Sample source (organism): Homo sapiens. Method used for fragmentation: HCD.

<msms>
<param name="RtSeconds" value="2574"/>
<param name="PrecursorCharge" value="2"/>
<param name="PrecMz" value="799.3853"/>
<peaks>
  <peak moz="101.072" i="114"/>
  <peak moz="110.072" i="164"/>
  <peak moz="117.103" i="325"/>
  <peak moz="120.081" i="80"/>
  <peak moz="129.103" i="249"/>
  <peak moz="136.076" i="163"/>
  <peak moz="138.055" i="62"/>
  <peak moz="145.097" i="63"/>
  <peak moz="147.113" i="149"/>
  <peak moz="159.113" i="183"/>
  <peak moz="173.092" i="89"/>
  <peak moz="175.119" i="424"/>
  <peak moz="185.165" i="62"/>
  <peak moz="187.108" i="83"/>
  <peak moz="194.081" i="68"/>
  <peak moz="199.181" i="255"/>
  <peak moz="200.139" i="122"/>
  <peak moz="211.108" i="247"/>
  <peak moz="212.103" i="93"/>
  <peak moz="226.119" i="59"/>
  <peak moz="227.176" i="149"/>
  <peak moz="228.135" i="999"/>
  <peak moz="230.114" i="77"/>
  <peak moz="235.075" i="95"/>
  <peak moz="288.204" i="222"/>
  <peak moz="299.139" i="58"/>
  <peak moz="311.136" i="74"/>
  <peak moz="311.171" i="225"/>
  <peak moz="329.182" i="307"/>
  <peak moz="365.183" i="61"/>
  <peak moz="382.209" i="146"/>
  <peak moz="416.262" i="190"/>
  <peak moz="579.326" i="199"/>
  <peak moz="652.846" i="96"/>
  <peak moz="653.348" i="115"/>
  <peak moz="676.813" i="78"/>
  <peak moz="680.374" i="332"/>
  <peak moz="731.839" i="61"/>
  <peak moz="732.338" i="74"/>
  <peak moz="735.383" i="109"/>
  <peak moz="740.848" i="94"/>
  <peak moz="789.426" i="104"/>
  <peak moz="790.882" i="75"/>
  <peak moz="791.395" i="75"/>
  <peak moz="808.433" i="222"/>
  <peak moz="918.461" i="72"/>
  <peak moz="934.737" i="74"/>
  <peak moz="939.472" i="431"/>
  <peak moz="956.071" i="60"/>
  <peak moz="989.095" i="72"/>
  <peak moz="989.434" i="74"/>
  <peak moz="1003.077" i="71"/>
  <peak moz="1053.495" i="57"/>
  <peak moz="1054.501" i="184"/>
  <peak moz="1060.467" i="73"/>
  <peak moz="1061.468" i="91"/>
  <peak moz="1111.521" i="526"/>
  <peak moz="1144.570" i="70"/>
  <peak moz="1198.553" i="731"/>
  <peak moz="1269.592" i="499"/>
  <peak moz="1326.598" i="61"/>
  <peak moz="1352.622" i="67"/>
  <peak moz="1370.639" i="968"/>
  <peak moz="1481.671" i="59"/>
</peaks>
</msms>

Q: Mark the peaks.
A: 175.12: y1 +R; 288.20: y2 +I; 416.26: y3 +Q; 579.33: y4 +Y; 680.37: y5 +T; 808.43: y6 +Q; 939.47: y7 +M; 1054.50: y8 +D; 1111.52: y9 +G; 1198.55: y10 +S; 1269.59: y11 +A; 1370.64: y12 +T; 228.14: b2 +VQ; 329.18: b3 +T; 1352.62: y12-H2O; 676.81: y12-H2O(2+); 1481.67: y13-NH3; 740.85: y13-H2O(2+); 211.11: b2-NH3; 311.17: b3-H2O; 382.21: b4-H2O; 200.14: a2; 145.10: TA-CO internal; 173.09: TA internal; 212.10: QT-H2O internal; 230.11: QT internal; 101.07: Q immonium; 136.08: Y immonium

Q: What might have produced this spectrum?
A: VQTASGDMQTYQIR (prob. 0.99)

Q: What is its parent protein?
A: Cyclic AMP-dependent transcription factor ATF-1 (ATF1, P18846), residues 169 to 182.

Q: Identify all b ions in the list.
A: b2 and b3.

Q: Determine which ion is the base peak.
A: m/z 228.135 is assigned as b2, that is, the first 2 residues (VQ), charge 1+.